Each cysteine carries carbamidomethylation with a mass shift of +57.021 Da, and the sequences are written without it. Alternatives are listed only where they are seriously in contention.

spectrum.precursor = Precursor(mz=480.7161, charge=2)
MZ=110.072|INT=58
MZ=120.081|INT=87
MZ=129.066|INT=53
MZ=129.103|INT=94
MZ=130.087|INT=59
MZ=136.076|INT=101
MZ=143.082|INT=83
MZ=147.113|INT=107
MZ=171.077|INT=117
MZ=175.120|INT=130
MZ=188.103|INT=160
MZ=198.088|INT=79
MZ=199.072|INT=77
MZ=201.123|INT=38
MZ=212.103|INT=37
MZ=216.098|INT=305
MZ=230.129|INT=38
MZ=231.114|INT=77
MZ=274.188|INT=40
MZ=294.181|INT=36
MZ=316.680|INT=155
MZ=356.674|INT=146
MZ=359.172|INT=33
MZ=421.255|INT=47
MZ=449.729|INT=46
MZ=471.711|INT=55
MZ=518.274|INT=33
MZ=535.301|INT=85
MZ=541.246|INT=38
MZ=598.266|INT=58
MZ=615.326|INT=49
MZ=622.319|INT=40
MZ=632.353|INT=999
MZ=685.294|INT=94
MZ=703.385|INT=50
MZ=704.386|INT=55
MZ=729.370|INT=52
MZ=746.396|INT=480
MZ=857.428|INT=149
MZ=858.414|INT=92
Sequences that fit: {"QFSGACYK": 0.90}
Intensity explained: 15%; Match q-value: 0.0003; From protein: Laminin subunit beta-1 (lamb1a, Q8JHV7); Observed mass: 959.418 Da
Labelled peaks: 120.081 [Imm-F], 129.103 [y1-18], 130.087 [y1-17], 136.076 [Imm-Y], 147.113 [y1], 471.711 [p-18^2], 541.246 [y4], 598.266 [y5], 685.294 [y6]
Apparently also in the isolation window: NTNPNFVR, 2+, precursor 481.25. Ions: 175.120 [y1], 216.098 [b2], 274.188 [y2], 421.255 [y3], 535.301 [y4], 632.353 [y5], 746.396 [y6]

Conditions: Species sampled: Danio rerio. Conditions of this sample: material: gastrointestinal tract. Proteins were proteolysed with trypsin. Measured on Q Exactive HF (HCD).